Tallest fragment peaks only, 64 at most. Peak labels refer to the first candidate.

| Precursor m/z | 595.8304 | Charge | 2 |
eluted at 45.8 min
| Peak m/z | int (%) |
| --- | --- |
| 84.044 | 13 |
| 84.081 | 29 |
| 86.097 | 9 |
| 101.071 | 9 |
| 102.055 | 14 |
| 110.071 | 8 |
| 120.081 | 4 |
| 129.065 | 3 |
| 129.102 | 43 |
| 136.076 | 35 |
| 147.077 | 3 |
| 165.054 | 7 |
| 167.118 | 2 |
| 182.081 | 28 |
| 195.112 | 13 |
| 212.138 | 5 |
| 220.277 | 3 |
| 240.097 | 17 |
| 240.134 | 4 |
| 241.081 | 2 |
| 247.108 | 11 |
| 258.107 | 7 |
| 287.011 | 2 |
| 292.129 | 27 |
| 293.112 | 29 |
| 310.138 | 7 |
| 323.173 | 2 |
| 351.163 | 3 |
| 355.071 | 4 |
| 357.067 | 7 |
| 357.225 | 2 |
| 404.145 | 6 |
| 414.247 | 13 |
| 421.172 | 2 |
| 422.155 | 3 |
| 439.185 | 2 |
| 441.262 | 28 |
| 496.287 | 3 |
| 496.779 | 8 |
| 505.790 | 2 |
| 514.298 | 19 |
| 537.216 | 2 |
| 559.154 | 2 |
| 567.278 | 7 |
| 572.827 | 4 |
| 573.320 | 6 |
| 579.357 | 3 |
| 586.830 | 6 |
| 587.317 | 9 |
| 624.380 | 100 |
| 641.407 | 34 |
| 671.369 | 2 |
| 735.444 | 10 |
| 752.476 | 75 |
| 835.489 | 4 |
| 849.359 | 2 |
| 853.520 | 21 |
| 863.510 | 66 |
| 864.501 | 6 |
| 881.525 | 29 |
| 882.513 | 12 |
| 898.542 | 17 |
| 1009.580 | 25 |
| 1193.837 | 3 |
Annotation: 624.380 is b6; 752.476 is b7; 863.510 is b8-H2O; 136.076 is Imm-Y; 84.081 is Imm-K-NH3; 293.112 is y2-NH3; 881.525 is b8; 441.262 is b8²⁺; 182.081 is y1; 292.129 is y2-H2O; 1009.580 is b9; 853.520 is a8; 240.097 is EQ-H2O internal; 102.055 is Imm-E; 414.247 is b4; 84.044 is Imm-E-H2O; 735.444 is b7-NH3; 86.097 is Imm-L/I; 101.071 is Imm-Q; 587.317 is p-NH3²⁺; 496.779 is b9-NH3²⁺; 567.278 is y4; 258.107 is EQ internal; 310.138 is y2; 864.501 is b8-NH3; 586.830 is p-H2O²⁺; 496.287 is b9-H2O²⁺; 422.155 is y3-NH3; 357.225 is b3; 439.185 is y3; 421.172 is y3-H2O
Call: RLSGPLKEQY [0.99]
Mods: none
Chemical formula: C53H87N15O16
Mass error: +0.6 ppm
Explained intensity: 72%
Bond coverage: 6 of 9
From protein: Phosphomevalonate kinase (PMVK, Q15126)
Position in protein: 42-51
Protein's organism: Homo sapiens
Stretches of unproven order: R1-S3, P5-L6

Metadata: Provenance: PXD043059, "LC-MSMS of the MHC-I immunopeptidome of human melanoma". The analysed material came from Homo sapiens. Experimental condition: extract: MHC class I immunoprecipitated peptides. The peptides were analyzed without enzymatic digestion. Measurements were performed with orbitrap as the instrument.